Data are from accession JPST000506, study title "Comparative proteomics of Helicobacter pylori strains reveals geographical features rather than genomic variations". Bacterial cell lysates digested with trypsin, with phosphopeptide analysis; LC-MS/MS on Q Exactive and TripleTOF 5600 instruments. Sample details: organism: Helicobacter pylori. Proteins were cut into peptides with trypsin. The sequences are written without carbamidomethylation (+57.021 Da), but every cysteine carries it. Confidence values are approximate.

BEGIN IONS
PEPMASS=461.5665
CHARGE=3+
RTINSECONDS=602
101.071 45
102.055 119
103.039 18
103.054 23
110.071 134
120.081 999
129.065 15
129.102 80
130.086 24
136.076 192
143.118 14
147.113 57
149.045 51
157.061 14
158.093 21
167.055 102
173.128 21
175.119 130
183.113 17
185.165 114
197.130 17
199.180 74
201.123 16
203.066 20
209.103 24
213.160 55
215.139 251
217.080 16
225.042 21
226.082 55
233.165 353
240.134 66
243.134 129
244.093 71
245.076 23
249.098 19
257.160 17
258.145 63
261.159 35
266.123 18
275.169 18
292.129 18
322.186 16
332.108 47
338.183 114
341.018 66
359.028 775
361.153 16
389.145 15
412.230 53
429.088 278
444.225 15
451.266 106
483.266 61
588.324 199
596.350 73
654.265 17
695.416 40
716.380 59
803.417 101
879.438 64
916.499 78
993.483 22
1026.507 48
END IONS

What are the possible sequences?
FIENYQHLYR
Chance of being right: 99%

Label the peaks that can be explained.
175.119 [y1]; 338.183 [y2]; 451.266 [y3]; 588.324 [y4]; 716.380 [y5]; 879.438 [y6]; 993.483 [y7]; 261.159 [b2]; 158.093 [y1-NH3]; 233.165 [a2]; 226.082 [internal EN-H2O]; 244.093 [internal EN]; 266.123 [internal QH]; 292.129 [internal YQ]; 101.071 [Imm-Q]; 102.055 [Imm-E]; 110.071 [Imm-H]; 120.081 [Imm-F]; 136.076 [Imm-Y]
Probable second peptide in the scan: IELSDEVLAHQK [z=3] - 147.113 [y1]; 243.134 [b2]; 275.169 [y2]; 412.230 [y3]; 483.266 [y4]; 596.350 [y5]; 695.416 [y6]